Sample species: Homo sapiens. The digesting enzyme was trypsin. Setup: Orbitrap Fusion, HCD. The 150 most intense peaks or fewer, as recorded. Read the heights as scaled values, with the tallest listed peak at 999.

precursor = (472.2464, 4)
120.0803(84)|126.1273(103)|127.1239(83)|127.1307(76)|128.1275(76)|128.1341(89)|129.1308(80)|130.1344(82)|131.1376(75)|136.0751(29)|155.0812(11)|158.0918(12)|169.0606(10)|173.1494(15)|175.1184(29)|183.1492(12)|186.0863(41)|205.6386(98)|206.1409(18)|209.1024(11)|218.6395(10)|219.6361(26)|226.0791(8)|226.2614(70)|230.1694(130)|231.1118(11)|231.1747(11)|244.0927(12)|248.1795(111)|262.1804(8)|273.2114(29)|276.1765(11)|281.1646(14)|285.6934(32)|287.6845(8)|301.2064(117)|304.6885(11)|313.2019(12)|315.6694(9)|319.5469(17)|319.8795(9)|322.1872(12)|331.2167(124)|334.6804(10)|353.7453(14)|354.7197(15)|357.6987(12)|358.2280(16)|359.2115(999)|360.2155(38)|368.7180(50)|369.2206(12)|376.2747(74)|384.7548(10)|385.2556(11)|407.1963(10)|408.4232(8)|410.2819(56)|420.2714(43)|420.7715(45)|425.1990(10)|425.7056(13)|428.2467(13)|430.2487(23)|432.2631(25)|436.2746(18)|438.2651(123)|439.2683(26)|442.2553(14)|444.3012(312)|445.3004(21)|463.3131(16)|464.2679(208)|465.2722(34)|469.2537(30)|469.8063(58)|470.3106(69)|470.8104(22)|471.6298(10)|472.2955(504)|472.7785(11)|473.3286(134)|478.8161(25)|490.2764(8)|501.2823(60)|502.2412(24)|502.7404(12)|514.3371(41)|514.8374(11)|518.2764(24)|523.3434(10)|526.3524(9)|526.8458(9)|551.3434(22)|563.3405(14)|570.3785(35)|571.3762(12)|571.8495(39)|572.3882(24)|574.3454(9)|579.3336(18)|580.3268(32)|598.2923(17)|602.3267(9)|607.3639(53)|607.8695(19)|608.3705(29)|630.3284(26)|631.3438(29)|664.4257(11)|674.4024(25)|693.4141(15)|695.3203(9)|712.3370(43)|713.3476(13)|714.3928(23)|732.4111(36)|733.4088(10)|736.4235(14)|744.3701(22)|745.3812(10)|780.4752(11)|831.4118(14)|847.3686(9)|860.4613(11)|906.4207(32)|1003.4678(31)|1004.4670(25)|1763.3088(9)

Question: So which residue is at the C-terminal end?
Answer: R, arginine.

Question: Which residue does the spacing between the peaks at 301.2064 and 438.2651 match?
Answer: Spacing 137.0587 -> histidine (H), residue mass 137.0589.

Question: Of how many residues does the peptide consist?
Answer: Its length is 14 residues.

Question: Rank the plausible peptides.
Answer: [TMT6plex]-AHLGQFPGHNEFFR, probability 0.99

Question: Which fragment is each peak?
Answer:
y1 175.1184
y2 322.1872
y3 469.2537
y4 598.2923
y5 712.3370
y6 2+ 425.1990
y7 906.4207
y8 1003.4678
y8 2+ 502.2412
b1 301.2064
b2 438.2651
b2 2+ 219.6361
b3 551.3434
b3 2+ 276.1765
b4 2+ 304.6885
b5 736.4235
b5 2+ 368.7180
b6 2+ 442.2553
y1-NH3 158.0918
y5-NH3 695.3203
a1 273.2114
imm. F 120.0803
intact tag 230.1694
tag reporter 126.1273
tag reporter 127.1239
tag reporter 127.1307
tag reporter 128.1275
tag reporter 128.1341
tag reporter 129.1308
tag reporter 130.1344
tag reporter 131.1376
intact tag iso1 231.1747
b5 2+ iso1 369.2206
b2 iso1 439.2683
y8 2+ iso1 502.7404
y8 iso1 1004.4670

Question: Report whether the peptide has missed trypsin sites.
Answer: Count: 0.